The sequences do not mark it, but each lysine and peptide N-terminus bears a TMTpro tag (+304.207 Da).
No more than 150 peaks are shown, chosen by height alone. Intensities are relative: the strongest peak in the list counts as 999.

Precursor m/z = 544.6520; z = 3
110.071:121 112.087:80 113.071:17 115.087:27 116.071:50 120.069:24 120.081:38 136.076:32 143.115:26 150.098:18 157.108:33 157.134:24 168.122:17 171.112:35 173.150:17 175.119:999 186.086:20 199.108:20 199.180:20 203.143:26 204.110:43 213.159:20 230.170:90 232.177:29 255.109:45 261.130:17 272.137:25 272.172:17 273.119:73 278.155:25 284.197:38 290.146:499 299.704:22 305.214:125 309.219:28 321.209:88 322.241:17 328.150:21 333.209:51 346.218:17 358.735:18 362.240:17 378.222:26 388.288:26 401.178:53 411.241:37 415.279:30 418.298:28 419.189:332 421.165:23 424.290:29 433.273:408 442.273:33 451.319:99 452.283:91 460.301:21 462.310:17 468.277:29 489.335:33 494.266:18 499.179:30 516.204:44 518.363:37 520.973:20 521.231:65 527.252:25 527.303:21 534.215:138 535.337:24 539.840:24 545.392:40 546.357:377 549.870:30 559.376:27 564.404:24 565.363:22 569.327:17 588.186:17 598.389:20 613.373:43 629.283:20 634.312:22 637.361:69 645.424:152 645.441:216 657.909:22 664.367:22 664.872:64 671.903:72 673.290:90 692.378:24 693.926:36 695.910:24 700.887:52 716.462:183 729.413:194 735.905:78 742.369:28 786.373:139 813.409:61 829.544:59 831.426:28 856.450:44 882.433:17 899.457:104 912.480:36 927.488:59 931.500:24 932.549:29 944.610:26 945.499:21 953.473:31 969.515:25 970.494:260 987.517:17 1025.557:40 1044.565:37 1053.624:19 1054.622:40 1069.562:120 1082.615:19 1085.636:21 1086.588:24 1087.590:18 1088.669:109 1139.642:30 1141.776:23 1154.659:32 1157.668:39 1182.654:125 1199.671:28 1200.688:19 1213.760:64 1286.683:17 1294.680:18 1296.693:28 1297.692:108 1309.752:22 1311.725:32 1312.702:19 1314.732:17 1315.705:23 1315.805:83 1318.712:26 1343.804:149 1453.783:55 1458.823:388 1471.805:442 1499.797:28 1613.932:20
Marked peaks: 175.119 (y1), 290.146 (y2), 433.273 (b1), 546.357 (b2), 419.189 (y3), 970.494 (y8-NH3), 729.413 (b10 2+), 716.462 (b4), 645.424 (b3), 786.373 (y6-NH3), 534.215 (y4), 305.214 (cleaved tag), 1182.654 (y10-NH3), 1069.562 (y9-NH3), 899.457 (y7-NH3), 673.290 (y5-NH3), 112.087 (Imm-R-NH3), 273.119 (y2-NH3), 671.903 (b9 2+), 1213.760 (b8), 829.544 (b5), 401.178 (y3-H2O), 516.204 (y4-H2O), 284.197 (int. LVA), 518.363 (a2), 171.112 (int. VA), 157.108 (y1-H2O), 549.870 (b7 2+), 1199.671 (y10), 969.515 (y8-H2O), 272.137 (y2-H2O), 1086.588 (y9), 213.159 (int. LV), 1087.590 (y9 isotope), 494.266 (y8 2+), 987.517 (y8)
Top candidate: QLVALLRDEDR (0.99)
Bonds covered: 9 of 10
Protein's organism: Mus musculus
Measured neutral mass: 1630.934 Da
Stretches of unproven order: L6-R7

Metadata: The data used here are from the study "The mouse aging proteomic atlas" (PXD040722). Taxon: Mus musculus. Sample conditions: strain: C57BL/6J; genotype: wild type; mixed in run: ages 6, 15, 24 and 30 months. The peptides come from proteins digested with trypsin. The instrument was Orbitrap Fusion Lumos.